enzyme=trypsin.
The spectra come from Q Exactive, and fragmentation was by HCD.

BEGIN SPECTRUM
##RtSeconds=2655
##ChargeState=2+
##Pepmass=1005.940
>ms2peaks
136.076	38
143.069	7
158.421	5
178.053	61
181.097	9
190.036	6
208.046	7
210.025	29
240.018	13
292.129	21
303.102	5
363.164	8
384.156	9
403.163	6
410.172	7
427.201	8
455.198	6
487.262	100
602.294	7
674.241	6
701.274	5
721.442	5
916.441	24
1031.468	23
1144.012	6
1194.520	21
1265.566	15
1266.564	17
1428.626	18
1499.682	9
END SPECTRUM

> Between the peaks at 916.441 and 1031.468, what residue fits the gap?
Spacing 115.027 -> asparagine (N) with deamidation, residue mass 115.027.

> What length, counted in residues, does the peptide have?
Peptide length = 18 residues.

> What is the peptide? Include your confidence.
GYYQAYAYN[+0.9840]GGSLDPNTR
Estimated confidence: 99%

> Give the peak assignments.
y4+ 487.26
y5+ 602.29
y9+ 916.44
y10+ 1031.47
y11+ 1194.52
y12+ 1265.57
y13+ 1428.63
y14+ 1499.68
b3+ 384.16
int(YQ) 292.13
int(YQA) 363.16
imm(Y) 136.08
y12+ isotope 1266.56

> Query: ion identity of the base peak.
m/z 487.262 is y4+: the last 4 residues (PNTR), charge 1+.

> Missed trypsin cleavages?
Missed cleavages: none.

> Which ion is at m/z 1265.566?
Assignment for m/z 1265.566: y12+, i.e. the last 12 residues (AYNGGSLDPNTR), charge 1+.

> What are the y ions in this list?
y4, y5, y9, y10, y11, y12, y13 and y14.